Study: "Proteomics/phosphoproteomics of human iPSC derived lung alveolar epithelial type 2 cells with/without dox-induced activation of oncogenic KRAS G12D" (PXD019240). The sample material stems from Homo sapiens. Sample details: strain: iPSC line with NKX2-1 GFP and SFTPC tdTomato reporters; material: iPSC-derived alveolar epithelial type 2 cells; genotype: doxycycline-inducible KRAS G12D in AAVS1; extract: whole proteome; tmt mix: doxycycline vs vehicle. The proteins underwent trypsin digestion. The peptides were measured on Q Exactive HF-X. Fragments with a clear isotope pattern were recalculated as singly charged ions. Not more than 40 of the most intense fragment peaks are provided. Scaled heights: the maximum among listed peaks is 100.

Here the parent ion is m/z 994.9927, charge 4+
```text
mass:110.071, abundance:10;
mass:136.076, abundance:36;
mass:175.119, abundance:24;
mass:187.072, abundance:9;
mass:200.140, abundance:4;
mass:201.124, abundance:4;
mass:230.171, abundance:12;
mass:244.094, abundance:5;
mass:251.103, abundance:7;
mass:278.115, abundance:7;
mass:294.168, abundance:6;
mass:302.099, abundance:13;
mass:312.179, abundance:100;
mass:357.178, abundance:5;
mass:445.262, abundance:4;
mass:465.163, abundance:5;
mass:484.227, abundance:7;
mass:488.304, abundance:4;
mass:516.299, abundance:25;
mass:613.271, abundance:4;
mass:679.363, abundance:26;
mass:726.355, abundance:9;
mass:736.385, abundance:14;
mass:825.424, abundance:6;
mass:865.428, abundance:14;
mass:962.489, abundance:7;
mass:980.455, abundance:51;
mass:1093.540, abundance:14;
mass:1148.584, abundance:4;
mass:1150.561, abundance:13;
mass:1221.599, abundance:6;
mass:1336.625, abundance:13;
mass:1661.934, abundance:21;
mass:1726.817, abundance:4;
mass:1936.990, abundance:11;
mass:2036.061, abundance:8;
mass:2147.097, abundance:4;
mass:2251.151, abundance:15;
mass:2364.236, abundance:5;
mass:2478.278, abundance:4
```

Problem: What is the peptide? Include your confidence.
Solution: (tmt)-TGGAYGEDLGADYNLSQVC(cam)DGK(tmt)VSVHVIEGDHR
How sure: high

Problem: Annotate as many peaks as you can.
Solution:
| m/z | ion |
|---|---|
| 110.071 | imm. H |
| 136.076 | imm. Y |
| 175.119 | y1+ |
| 187.072 | int GE |
| 201.124 | int LS |
| 230.171 | cleaved tag |
| 244.094 | int GAD |
| 278.115 | int YN |
| 294.168 | y2-H2O+ |
| 302.099 | int GED |
| 312.179 | y2+ |
| 357.178 | int DLGA |
| 445.262 | b3+ |
| 465.163 | int YGED |
| 484.227 | y4+ |
| 488.304 | a4+ |
| 516.299 | b4+ |
| 613.271 | y5+ |
| 679.363 | b5+ |
| 726.355 | y6+ |
| 736.385 | b6+ |
| 825.424 | y7+ |
| 865.428 | b7+ |
| 962.489 | y8+ |
| 980.455 | b8+ |
| 1093.540 | b9+ |
| 1148.584 | y10+ |
| 1150.561 | b10+ |
| 1221.599 | b11+ |
| 1336.625 | b12+ |
| 1661.934 | y13+ |
| 1726.817 | b15+ |
| 1936.990 | y15+ |
| 2036.061 | y16+ |
| 2147.097 | y17-NH3+ |
| 2251.151 | y18+ |
| 2364.236 | y19+ |
| 2478.278 | y20+ |

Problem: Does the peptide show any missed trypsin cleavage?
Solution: 1 missed, following K22.